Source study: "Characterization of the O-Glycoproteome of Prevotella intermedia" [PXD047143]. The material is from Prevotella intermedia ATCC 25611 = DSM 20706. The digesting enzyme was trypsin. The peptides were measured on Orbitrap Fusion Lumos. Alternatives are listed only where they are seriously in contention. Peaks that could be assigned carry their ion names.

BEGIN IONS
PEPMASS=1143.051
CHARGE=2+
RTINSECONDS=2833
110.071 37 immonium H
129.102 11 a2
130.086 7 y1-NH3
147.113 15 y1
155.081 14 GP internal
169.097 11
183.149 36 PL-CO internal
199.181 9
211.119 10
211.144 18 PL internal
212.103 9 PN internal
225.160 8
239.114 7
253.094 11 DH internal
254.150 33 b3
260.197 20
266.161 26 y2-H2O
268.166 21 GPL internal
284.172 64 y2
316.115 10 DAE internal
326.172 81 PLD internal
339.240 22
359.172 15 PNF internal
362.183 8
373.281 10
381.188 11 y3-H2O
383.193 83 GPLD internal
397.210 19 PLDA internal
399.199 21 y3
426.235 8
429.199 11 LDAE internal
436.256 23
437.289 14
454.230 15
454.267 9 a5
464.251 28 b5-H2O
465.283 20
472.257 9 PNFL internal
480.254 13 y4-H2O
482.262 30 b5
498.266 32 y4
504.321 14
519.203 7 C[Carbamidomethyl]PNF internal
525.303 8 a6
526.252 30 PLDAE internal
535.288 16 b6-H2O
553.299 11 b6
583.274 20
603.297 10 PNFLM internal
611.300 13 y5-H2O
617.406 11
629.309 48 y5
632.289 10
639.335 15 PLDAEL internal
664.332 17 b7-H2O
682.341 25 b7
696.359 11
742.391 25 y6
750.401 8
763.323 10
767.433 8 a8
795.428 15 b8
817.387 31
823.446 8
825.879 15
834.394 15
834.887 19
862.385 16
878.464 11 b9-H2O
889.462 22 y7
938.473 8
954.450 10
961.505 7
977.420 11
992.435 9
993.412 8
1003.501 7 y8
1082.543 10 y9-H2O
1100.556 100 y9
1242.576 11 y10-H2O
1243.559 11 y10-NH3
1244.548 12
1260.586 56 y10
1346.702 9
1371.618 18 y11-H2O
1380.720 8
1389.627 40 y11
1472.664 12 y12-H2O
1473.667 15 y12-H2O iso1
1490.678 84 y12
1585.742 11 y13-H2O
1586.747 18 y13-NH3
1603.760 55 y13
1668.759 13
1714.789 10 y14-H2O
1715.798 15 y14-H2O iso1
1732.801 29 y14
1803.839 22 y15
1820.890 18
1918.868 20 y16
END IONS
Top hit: VGPLDAELTEC[Carbamidomethyl]PNFLMVDHK
Match probability: 99%
PTMs: carbamidomethylation on C11 | Molecular formula: C100H157N25O32S2 | Cleavages seen: 17 of 19 | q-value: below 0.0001 | Protein match: Uncharacterized protein (CUB97_09355, A0A2M8MBF3) | Residues whose order the peaks leave open: V1-P3